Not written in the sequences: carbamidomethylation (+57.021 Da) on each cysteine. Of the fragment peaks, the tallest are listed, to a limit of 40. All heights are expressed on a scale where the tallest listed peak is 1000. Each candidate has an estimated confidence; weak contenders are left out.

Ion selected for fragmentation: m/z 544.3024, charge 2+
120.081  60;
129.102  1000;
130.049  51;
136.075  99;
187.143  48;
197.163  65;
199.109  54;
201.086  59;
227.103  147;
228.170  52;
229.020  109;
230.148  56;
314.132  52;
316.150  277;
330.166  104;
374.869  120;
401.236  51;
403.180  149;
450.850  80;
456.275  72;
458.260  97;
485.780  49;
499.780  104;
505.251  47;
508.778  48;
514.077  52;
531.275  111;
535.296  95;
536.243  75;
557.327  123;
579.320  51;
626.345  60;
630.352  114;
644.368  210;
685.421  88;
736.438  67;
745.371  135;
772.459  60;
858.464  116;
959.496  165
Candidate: KTLDVKSPEA
Assignment confidence: confident
Modifications: none
Precursor error: -1.7 ppm
Explained intensity: 42%
Backbone bonds with an ion: 8 of 9
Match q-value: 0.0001
Protein: Neurofilament heavy polypeptide (NEFH, P12036)
Protein's organism: Homo sapiens
Fragment ions: 201.086 is y2-H2O, 230.148 is b2, 314.132 is int. SPE, 316.150 is y3, 330.166 is int. TLD, 403.180 is y4, 458.260 is b4, 499.780 is b9^2, 531.275 is y5, 535.296 is p-H2O^2, 557.327 is b5, 630.352 is y6, 685.421 is b6, 745.371 is y7, 772.459 is b7, 858.464 is y8, 959.496 is y9

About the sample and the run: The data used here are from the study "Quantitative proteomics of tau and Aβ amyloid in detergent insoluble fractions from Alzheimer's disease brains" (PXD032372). Sample organism: Homo sapiens. The proteins underwent Lys-N digestion. For these measurements the instrument was Orbitrap Eclipse and fragmentation was done by HCD.